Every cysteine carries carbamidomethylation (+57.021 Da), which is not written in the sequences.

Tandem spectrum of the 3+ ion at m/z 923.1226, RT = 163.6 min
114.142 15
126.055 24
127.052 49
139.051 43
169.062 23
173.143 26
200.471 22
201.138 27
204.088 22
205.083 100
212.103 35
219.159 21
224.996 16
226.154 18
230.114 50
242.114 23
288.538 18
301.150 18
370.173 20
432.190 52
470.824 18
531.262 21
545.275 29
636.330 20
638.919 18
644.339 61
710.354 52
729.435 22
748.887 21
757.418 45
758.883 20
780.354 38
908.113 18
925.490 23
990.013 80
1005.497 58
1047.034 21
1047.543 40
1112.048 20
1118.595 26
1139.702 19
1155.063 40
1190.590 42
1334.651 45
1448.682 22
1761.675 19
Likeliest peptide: ASTQASENPFSSLITDLPKPDGGSYGK
Est. probability: 90%
PTMs: none
Theoretical neutral mass: 2766.3348 Da
Precursor error: +4.0 ppm
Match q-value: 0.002
Stretches of unproven order: A1-Q4, S6-E7, P9-I14, T15-D16, P18-K19, P20-K27
Peak identities: b3-H2O+ (242.11), int(TQA) (301.15), b4-H2O+ (370.17), y8+ (780.35), y19++ (990.01), y10+ (1005.50), y20++ (1047.03), y20++ isotope (1047.54), y11+ (1118.60), y22++ (1155.06), y23++ (1190.59), y13+ (1334.65)

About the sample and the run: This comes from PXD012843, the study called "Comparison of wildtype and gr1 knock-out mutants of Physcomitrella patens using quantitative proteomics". The sample is from Physcomitrium patens. Recorded for this sample: material: protonema; treatment: high light; time: 1 h; mixed genotypes: wild type background (plastid roGFP2 sensor line) and gr1 knockout. Protease for the digest: trypsin. For these measurements the instrument was Q Exactive and fragmentation was done by HCD.